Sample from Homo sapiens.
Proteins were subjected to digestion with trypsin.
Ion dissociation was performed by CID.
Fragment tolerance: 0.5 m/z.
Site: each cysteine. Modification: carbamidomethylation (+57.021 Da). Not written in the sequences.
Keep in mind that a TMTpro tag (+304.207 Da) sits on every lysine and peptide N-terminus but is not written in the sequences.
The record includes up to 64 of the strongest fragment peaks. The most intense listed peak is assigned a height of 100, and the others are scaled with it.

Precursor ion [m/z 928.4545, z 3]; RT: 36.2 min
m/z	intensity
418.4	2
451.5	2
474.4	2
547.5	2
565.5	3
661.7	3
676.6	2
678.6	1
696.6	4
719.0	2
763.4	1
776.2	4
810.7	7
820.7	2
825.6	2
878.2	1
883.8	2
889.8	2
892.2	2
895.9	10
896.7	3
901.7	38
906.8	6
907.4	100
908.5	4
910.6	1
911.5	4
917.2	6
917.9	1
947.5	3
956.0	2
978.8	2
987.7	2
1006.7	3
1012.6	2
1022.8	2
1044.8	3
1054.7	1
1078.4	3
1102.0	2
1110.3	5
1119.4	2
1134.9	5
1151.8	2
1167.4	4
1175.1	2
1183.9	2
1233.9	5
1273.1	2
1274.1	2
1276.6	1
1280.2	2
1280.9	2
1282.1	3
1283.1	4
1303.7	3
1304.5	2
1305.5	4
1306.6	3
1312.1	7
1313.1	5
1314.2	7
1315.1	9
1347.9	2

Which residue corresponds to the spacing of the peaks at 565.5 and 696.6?
Gap of 131.1 observed, consistent with residue mass 131.0 for methionine (M).

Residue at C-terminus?
Lysine, symbol K.

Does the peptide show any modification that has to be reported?
Yes, the peptide carries oxidation on M12.

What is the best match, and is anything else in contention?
{"LEESGWQVNNNM[+15.9949]NHNMNK": 0.99}

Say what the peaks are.
451.5 is y1, 565.5 is y2, 676.6 is b3, 696.6 is y3, 776.2 is y10 2+, 810.7 is y4, 987.7 is b14 2+, 1006.7 is b6, 1167.4 is b17 2+, 1183.9 is y17 2+, 1233.9 is b8, 1347.9 is b9

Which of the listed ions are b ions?
b3, b6, b8, b9, b14 and b17.

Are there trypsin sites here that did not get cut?
No missed sites.

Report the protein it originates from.
Disks large-associated protein 5 (DLGAP5, Q15398), residues 530 to 547.

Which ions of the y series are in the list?
y1, y2, y3, y4, y10 and y17.